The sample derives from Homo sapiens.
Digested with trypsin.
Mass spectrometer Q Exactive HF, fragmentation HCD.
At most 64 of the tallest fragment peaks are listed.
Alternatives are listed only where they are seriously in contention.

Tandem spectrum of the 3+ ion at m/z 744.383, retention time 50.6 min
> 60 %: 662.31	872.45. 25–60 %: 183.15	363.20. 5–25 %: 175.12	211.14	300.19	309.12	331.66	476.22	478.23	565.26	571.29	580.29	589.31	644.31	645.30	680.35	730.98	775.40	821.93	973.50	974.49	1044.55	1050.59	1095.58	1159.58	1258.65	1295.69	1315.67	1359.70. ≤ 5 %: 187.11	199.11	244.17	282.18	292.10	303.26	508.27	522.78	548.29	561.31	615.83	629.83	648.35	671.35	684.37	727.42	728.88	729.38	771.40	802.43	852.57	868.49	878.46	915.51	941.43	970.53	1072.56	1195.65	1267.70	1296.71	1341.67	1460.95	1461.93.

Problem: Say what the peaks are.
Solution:
y1: 175.12
internal-PI-CO: 183.15
internal-TP: 199.11
internal-PI: 211.14
b3: 292.10
y6^2: 331.66
y3: 363.20
b4: 476.22
y4: 478.23
b9^2: 522.78
a5: 561.31
y5: 565.26
b5-H2O: 571.29
b10^2: 580.29
b5: 589.31
b11^2: 629.83
y6-H2O: 644.31
y6-NH3: 645.30
y6: 662.31
b12-H2O^2: 671.35
b12^2: 680.35
b13^2: 728.88
b13^2 isotope: 729.38
y7: 775.40
b7: 802.43
y15^2: 821.93
y8: 872.45
y16^2: 878.46
b8: 915.51
y17^2: 970.53
y9: 973.50
b9: 1044.55
y10: 1072.56
b10-CH4SO: 1095.58
b10: 1159.58
b11: 1258.65
b12-CH4SO: 1295.69
b12-H2O: 1341.67
b12: 1359.70

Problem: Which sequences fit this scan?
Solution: SGM(ox)K(prop)IGRIEDVTPIPSDSTR, probability 90%

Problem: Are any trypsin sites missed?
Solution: Uncut after R7; total 1.

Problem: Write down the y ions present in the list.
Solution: y1, y3, y4, y5, y6, y7, y8, y9, y10, y15, y16 and y17.